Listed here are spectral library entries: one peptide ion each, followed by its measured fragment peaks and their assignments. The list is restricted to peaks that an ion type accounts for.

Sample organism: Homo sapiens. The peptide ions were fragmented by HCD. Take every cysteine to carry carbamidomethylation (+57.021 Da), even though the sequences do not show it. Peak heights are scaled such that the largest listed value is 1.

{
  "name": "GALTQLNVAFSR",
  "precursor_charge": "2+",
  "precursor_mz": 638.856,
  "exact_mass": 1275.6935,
  "mz_values": [101.072, 120.081, 129.067, 143.118, 158.093, 171.113, 175.119, 187.145, 197.129, 200.139, 212.103, 214.155, 215.139, 228.135, 230.115, 242.150, 262.152, 325.188, 343.199, 409.219, 453.245, 458.756, 480.258, 579.328, 693.369, 806.454, 917.487, 934.513, 1035.560],
  "intensity_values": [0.25, 0.67, 0.17, 0.16, 0.10, 0.09, 0.50, 0.14, 0.27, 0.09, 0.15, 0.09, 0.25, 0.11, 0.29, 0.35, 0.15, 0.24, 0.27, 0.22, 0.09, 0.09, 0.49, 0.23, 0.86, 1.00, 0.19, 0.72, 0.67],
  "annotation": ["a2", "immonium F", "b2", "int(VA-CO)", "y1-NH3", "int(VA)", "y1", "int(LT-CO)", "int(LT-H2O)", "int(LN-CO)", "int(TQ-H2O)", "a3", "int(LT)", "int(LN)", "int(TQ)", "b3", "y2", "b4-H2O", "b4", "y3", "b5-H2O", "y8-H2O++", "y4", "y5", "y6", "y7", "y8-NH3", "y8", "y9"]
}
Confidence: 99%

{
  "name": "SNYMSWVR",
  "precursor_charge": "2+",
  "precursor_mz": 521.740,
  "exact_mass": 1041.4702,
  "mz_values": [87.055, 104.053, 136.075, 158.092, 159.091, 174.086, 175.118, 184.071, 185.055, 202.082, 250.118, 257.160, 274.120, 274.186, 278.113, 348.118, 365.145, 443.241, 460.265, 530.272, 547.297, 678.337, 841.400, 937.438],
  "intensity_values": [0.07, 0.12, 0.80, 0.04, 0.08, 0.11, 0.39, 0.05, 0.22, 0.92, 0.29, 0.11, 0.11, 0.14, 0.09, 0.11, 0.15, 0.05, 0.21, 0.04, 1.00, 0.66, 0.68, 0.04],
  "annotation": ["immonium N", "immonium M", "immonium Y", "y1-NH3", "immonium W", "a2", "y1", "b2-H2O", "b2-NH3", "b2", "int(NY-CO)", "y2-NH3", "int(SW)", "y2", "int(NY)", "b3-NH3", "b3", "y3-NH3", "y3", "y4-NH3", "y4", "y5", "y6", "y7-H2O"]
}
Confidence: 99%

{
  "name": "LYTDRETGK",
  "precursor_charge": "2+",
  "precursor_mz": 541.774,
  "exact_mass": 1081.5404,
  "mz_values": [129.102, 130.086, 136.075, 147.112, 186.123, 187.107, 204.133, 249.159, 265.117, 277.153, 305.182, 403.703, 416.212, 476.227, 485.234, 532.771, 573.300, 590.325, 649.329, 705.348, 750.373, 778.370, 788.388, 789.380, 806.398, 861.408, 879.427, 936.439, 951.451, 952.445, 969.460],
  "intensity_values": [0.33, 0.14, 0.90, 0.12, 0.06, 0.03, 0.13, 0.79, 0.02, 0.14, 0.13, 0.10, 0.03, 0.05, 0.27, 0.08, 0.03, 0.23, 0.06, 0.15, 0.08, 0.07, 0.25, 0.13, 1.00, 0.02, 0.02, 0.09, 0.08, 0.09, 0.31],
  "annotation": ["y1-H2O", "y1-NH3", "immonium Y", "y1", "y2-H2O", "y2-NH3", "y2", "a2", "int(YT)", "b2", "y3", "y7++", "y4-H2O", "y8-H2O++", "y8++", "prec-H2O++", "y5-NH3", "y5", "b5", "y6", "a6", "b6", "y7-H2O", "y7-NH3", "y7", "b7-H2O", "b7", "b8", "y8-H2O", "y8-NH3", "y8"]
}
Confidence: 99%